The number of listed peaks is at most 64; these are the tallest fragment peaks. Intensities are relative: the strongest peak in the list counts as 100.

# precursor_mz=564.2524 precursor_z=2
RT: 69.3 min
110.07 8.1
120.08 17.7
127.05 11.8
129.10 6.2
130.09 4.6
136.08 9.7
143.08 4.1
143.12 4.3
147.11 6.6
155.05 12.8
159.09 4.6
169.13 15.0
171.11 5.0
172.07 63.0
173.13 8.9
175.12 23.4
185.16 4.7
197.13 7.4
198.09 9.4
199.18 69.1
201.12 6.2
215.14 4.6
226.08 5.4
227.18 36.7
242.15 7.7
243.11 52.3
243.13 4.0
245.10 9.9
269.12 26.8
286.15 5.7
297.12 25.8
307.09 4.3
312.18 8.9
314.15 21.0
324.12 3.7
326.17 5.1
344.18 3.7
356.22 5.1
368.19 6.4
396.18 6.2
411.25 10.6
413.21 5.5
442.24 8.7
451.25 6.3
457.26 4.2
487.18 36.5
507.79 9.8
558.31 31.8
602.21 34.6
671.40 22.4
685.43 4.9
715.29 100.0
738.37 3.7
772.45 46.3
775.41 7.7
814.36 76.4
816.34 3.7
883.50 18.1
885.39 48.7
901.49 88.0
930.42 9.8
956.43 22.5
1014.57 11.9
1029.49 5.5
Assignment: GNAAVLDYC(mmts)R, probability 99%
PTMs: methylthio (MMTS) blocking on C9
Elemental formula: C46H74N14O15S2
Monoisotopic mass: 1126.4899 Da
Intensity explained: 50%
Bond coverage: 8 of 9
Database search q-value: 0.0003
Source protein: ER membrane protein complex subunit 6 (Emc6, A0ABK0LF02)
Protein's organism: Rattus norvegicus
Precursor neutral mass: 1126.490 Da
Stretches of unproven order: G1-N2
Assignments: 715.29 y5 | 814.36 y6 | 172.07 b2 | 243.11 b3 | 885.39 y7 | 487.18 y3 | 602.21 y4 | 297.12 b4-NH3 | 175.12 y1 | 956.43 y8 | 314.15 b4 | 155.05 b2-NH3 | 136.08 imm(Y) | 242.15 internal-AAV | 396.18 b5-NH3 | 286.15 a4 | 413.21 b5 | 226.08 b3-NH3 | 171.11 internal-AV | 143.12 internal-AV-CO | 307.09 y2-NH3 | 143.08 internal-AA | 324.12 y2

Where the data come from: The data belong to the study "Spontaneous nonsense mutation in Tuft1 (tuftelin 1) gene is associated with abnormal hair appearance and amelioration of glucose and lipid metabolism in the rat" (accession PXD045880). The sample was obtained from Rattus norvegicus. Experimental condition: strain: BXH6 recombinant inbred; material: liver; genotype: wild type. Protease: trypsin. The instrument in this experiment was Orbitrap Exploris 480; ions were fragmented by HCD.